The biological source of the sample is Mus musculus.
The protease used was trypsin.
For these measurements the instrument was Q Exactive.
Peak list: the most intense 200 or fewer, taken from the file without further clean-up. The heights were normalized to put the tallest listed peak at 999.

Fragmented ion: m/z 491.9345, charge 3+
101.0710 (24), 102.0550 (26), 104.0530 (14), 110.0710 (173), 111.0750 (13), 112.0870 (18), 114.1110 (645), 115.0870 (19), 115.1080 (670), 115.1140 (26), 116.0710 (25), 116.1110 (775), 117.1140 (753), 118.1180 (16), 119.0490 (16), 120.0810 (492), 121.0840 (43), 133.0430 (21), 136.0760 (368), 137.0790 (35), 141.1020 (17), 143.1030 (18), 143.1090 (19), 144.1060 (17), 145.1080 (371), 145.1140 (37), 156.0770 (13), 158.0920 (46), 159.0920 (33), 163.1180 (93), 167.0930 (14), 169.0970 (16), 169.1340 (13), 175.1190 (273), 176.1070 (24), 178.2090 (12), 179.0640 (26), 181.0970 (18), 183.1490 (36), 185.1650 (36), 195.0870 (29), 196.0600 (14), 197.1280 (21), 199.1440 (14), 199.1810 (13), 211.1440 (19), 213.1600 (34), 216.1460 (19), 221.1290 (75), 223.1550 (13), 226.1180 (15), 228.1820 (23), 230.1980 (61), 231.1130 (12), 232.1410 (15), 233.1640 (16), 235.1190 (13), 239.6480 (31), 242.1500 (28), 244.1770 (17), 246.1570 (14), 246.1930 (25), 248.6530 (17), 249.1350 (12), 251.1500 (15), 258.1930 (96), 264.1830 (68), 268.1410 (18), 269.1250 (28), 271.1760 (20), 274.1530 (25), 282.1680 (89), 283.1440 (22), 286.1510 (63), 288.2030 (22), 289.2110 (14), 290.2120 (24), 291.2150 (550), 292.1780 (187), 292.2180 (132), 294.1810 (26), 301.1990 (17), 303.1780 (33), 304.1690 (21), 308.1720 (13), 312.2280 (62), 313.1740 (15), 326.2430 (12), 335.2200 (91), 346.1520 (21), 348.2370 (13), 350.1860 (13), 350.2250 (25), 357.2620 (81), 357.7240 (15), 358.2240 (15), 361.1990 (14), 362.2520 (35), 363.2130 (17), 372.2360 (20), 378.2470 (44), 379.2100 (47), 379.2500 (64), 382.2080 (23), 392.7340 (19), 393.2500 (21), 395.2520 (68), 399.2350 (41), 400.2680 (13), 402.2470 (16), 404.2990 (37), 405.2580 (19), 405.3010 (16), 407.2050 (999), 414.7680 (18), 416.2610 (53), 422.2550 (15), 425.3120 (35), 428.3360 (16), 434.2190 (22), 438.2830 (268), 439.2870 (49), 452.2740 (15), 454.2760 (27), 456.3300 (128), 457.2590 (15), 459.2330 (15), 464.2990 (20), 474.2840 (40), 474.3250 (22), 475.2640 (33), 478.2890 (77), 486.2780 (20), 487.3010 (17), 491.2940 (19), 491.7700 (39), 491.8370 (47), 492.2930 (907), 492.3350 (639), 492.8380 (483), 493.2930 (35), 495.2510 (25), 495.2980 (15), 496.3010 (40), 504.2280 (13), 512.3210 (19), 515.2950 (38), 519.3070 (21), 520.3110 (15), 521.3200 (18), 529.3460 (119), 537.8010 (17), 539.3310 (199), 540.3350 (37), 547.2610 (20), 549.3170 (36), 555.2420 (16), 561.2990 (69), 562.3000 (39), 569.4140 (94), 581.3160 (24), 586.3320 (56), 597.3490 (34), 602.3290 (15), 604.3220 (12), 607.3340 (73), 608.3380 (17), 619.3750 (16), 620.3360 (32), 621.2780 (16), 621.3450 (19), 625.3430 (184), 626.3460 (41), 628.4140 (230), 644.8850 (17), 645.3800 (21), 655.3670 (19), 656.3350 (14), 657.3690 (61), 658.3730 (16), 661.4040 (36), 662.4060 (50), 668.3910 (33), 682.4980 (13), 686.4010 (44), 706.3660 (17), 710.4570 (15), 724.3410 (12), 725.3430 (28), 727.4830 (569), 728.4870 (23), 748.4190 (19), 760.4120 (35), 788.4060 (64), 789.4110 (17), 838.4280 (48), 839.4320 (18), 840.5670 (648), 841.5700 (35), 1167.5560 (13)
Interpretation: (+144.10)-HLTEYFTFK(+144.10) (0.99)
Mods: an iTRAQ 4-plex tag on the N-terminus and an iTRAQ 4-plex tag on K9; Formula: C66[13C]6H104N14[15N]2O17; Monoisotopic mass: 1472.7907 Da; Precursor mass error: -6.1 ppm; Explained intensity: 42%; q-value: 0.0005; Measured neutral mass: 1472.782 Da
What each peak is: 291.2150 y1; 438.2830 y2; 539.3310 y3; 686.4010 y4; 282.1680 b1; 395.2520 b2; 496.3010 b3; 248.6530 b3++; 625.3430 b4; 313.1740 b4++; 788.4060 b5; 521.3200 y3-H2O; 668.3910 y4-H2O; 478.2890 b3-H2O; 239.6480 b3-H2O++; 607.3340 b4-H2O; 304.1690 b4-H2O++; 459.2330 b6-H2O++; 597.3490 a4; 760.4120 a5; 102.0550 E immonium; 110.0710 H immonium; 120.0810 F immonium; 136.0760 Y immonium; 145.1080 whole tag; 114.1110 reporter; 115.1080 reporter; 115.1140 reporter; 116.1110 reporter; 117.1140 reporter; 111.0750 H immonium iso1; 118.1180 reporter iso1; 121.0840 F immonium iso1; 137.0790 Y immonium iso1; 292.2180 y1 iso1; 439.2870 y2 iso1; 540.3350 y3 iso1; 608.3380 b4-H2O iso1; 626.3460 b4 iso1; 789.4110 b5 iso1